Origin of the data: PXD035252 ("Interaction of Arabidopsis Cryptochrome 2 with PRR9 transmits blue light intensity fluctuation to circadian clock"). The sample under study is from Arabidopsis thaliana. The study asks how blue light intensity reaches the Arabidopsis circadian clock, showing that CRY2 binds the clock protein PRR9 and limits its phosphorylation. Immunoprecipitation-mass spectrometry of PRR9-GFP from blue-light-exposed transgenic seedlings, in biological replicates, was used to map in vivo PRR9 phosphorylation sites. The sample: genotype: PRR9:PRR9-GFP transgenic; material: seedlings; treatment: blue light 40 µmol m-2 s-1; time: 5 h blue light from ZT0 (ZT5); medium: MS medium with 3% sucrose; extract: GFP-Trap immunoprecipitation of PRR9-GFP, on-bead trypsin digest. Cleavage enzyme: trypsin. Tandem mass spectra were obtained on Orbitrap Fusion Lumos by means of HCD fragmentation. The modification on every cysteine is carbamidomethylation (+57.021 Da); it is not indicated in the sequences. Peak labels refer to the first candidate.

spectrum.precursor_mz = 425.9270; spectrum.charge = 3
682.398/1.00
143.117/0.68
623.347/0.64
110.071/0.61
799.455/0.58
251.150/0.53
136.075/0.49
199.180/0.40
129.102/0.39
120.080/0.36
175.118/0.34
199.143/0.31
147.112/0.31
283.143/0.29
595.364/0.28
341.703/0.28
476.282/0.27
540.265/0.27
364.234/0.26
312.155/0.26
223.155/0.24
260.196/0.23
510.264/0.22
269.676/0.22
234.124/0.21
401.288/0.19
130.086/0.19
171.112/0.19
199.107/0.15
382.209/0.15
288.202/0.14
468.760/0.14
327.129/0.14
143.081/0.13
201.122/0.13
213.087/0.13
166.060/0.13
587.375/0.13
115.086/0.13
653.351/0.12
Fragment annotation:
147.112	y1
260.196	y2
587.375	y5
799.455	y7
468.760	y8²⁺
129.102	y1-H2O
130.086	y1-NH3
199.180	a2
312.155	internal-PDV
364.234	internal-LLH
540.265	internal-PDVVE
653.351	internal-PDVVEI
110.071	Imm-H
Proposed peptides:
- LLLHPDVVEIK: 99%
Mods: none
Monoisotopic mass: 1274.7598 Da
Mass error: -0.5 ppm
Bond coverage: 5 of 10
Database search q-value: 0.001
Observed mass: 1274.759 Da
Stretches of unproven order: P5-D6, V7-E9